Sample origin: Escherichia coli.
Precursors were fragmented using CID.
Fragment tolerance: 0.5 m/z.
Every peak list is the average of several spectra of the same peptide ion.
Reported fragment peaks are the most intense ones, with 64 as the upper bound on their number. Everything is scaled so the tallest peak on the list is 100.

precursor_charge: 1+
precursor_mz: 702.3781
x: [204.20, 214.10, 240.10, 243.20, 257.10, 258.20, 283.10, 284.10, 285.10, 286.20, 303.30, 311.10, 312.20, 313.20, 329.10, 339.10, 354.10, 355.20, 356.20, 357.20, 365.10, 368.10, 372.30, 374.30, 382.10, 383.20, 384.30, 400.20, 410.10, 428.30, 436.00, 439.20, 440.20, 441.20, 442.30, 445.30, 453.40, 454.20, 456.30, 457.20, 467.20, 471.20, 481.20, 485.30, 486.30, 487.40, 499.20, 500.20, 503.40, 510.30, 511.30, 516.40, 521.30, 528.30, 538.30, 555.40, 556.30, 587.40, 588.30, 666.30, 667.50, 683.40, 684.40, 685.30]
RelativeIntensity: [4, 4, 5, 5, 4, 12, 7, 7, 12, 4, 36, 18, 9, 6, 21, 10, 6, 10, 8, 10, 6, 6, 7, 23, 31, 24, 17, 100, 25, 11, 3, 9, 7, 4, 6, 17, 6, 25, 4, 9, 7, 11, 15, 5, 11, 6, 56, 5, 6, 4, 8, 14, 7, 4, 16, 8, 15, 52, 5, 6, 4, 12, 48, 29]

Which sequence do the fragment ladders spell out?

Precursor m/z 702.3781 at 1+ works out to 701.371 Da neutral mass.

y-ion series, C-terminus onward, starting at 19.018 (water plus a proton):
y? 303.30: +284.28 = a mass that would fit F + H, or H + M(+15.99), or K/Q + R
y? 374.30: +71.00 = A
y? 445.30: +71.00 = A
y? 516.40: +71.10 = A
y? 587.40: +71.00 = A
From the last y ion up to MH+: 114.98 = D

The b ions, taken from the N-terminus, build up from a proton (1.007):
b? 258.20: +257.19 = a mass that would fit A + W, or E + K/Q, or R + T
b? 329.10: +70.90 = A
b? 400.20: +71.10 = A
b? 499.20: +99.00 = V
b? 556.30: +57.10 = G
MH+ less water exceeds the last b ion by 128.07, corresponding to K/Q

DAAAAVGK, calculated mass 701.371 Da, is the peptide that was matched. The steps do not tell K from Q, so the letters chosen there are not shown by the ladders.

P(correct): 99%
Interpreted peaks:
b3 258.20
y3 303.30
b4-H2O 311.10
b4 329.10
y4-NH3 357.20
y4 374.30
b5-H2O 382.10
b5 400.20
y5-NH3 428.30
y5 445.30
b6-H2O 481.20
b6 499.20
b6 isotope 500.20
y6 516.40
b7-H2O 538.30
b7 556.30
y7 587.40
y7 isotope 588.30
precursor-H2O 684.40